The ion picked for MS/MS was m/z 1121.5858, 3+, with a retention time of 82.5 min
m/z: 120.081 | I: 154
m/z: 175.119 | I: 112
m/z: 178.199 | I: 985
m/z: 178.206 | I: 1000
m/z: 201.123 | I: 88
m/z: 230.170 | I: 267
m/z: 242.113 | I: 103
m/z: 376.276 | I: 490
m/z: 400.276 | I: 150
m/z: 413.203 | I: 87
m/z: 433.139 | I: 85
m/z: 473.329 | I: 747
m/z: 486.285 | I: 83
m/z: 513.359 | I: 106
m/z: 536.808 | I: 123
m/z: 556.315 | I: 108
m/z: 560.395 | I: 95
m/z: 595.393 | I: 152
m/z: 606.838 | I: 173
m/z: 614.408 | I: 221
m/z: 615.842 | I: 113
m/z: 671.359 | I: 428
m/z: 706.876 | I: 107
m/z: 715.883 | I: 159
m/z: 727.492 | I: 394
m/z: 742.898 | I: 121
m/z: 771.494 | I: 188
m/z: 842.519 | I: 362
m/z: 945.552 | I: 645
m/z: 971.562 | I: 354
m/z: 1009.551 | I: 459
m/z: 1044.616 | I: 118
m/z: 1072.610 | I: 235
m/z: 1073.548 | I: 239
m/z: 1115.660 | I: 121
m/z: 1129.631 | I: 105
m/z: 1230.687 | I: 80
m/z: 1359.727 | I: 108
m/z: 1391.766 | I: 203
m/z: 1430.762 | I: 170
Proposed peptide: [TMT6plex]-AVLTIDETGTEAAAATVFEAVPM[Oxidation]SM[Oxidation]PPILR [good]
Modifications: a TMT 6/10/11-plex tag on the N-terminus, oxidation on M23 and oxidation on M25
Molecular formula: C145[13C]4H245N34[15N]O48S2
Theoretical neutral mass: 3361.7352 Da
Intensity explained: 38%
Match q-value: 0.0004
Protein match: Alpha-1-antitrypsin 1-2 (Serpina1b, P22599)
Organism: Mus musculus
Measured neutral mass: 3361.736 Da
Marked peaks:
mz,ion
120.081,imm F
175.119,y1
230.170,whole tag
400.276,b2
513.359,b3
595.393,y5
614.408,b4
727.492,b5
842.519,b6
971.562,b7
1009.551,y9-64
1044.616,a8
1072.610,b8
1073.548,y9
1129.631,b9
1230.687,b10
1359.727,b11
1430.762,b12

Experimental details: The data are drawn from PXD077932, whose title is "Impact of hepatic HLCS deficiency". The sample is from Mus musculus. The sample: run type: fraction series; material: liver; genotype: Hlcs floxed; time: 24 h fasted; tmt mix: eGFP-injected control and iCre-injected Hlcs liver knockout; fraction: 3. Proteins were subjected to digestion with trypsin. For these measurements the instrument was Orbitrap Fusion Lumos and fragmentation was done by HCD.